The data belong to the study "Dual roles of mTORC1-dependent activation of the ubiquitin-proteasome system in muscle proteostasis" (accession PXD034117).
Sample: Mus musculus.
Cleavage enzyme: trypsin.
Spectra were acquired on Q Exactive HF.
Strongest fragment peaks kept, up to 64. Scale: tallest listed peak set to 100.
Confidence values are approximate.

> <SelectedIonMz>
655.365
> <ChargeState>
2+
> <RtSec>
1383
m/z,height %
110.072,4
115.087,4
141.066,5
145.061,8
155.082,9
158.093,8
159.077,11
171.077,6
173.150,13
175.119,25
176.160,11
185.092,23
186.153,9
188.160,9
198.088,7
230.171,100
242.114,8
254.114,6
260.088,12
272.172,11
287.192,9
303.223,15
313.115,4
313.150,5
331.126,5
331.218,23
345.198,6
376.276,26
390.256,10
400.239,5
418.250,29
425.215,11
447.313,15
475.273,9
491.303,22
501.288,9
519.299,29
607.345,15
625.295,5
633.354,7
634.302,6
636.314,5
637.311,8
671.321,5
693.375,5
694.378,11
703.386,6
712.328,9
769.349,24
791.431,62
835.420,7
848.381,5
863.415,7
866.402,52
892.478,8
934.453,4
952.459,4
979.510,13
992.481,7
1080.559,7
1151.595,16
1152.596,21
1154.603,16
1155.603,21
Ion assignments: 376.276 is y1 | 447.313 is y2 | 607.345 is y3 | 694.378 is y4 | 791.431 is y5 | 892.478 is y6 | 979.510 is y7 | 331.218 is b1 | 418.250 is b2 | 519.299 is b3 | 703.386 is b5 | 863.415 is b6 | 934.453 is b7 | 400.239 is b2-H2O | 501.288 is b3-H2O | 303.223 is a1 | 390.256 is a2 | 491.303 is a3 | 835.420 is a6 | 230.171 is intact tag
First choice: [TMT6plex]-TSTPSC[Carbamidomethyl]AK[TMT6plex] (prob. 0.99)
Share of listed intensity explained: 48%
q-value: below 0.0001
Species: Mus musculus
Order not shown by the fragments: none